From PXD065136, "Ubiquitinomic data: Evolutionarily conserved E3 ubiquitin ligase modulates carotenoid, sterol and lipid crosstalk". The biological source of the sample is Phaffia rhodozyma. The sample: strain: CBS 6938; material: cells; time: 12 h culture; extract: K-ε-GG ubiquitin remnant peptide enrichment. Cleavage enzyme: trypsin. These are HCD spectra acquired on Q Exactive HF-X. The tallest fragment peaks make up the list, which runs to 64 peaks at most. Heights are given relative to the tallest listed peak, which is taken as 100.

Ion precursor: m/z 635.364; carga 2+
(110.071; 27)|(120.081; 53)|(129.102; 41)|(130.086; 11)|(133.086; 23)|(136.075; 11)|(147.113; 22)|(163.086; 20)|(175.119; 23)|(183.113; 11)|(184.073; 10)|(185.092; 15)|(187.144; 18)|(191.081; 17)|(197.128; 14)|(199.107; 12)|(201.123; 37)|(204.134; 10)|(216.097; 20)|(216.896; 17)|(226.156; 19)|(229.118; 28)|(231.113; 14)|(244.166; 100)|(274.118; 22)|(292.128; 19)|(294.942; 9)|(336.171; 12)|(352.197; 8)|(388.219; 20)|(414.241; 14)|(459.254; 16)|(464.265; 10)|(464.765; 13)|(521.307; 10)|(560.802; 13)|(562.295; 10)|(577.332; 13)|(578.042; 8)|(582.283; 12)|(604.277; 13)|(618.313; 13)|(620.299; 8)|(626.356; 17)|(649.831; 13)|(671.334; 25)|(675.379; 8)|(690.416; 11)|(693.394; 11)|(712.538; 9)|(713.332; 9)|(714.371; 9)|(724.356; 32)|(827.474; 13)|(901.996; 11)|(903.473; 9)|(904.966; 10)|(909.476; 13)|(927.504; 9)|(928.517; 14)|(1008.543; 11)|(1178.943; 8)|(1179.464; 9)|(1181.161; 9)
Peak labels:
| m/z | ion |
|---|---|
| 147.113 | y1 |
| 244.166 | y2 |
| 577.332 | y5 |
| 690.416 | y6 |
| 827.474 | y7 |
| 414.241 | y7++ |
| 928.517 | y8 |
| 464.765 | y8++ |
| 521.307 | y9++ |
| 229.118 | b2 |
| 693.394 | b6 |
| 129.102 | y1-H2O |
| 130.086 | y1-NH3 |
| 226.156 | y2-H2O |
| 562.295 | b5-H2O |
| 675.379 | b6-H2O |
| 909.476 | b8-H2O |
| 1008.543 | b9-H2O |
| 201.123 | a2 |
| 626.356 | prec-H2O++ |
| 197.128 | int. VP |
| 352.197 | int. LTH |
| 110.071 | imm(H) |
| 120.081 | imm(F) |
Suggested sequence: EVLTHIFSVPK (confidence 99%)
Chemical formula: C60H96N14O16; Theoretical neutral mass: 1268.7129 Da; Intensity explained: 48%; Bonds covered: 7 of 10; Protein match: RNA-binding protein required for biogenesis of the ribosomal 60S subunit (A0A0F7SMI9); Location: 179-189; Taxon: Phaffia rhodozyma; Observed mass: 1268.713 Da; Order not fixed by the main ion series: E1-V2, F7-V9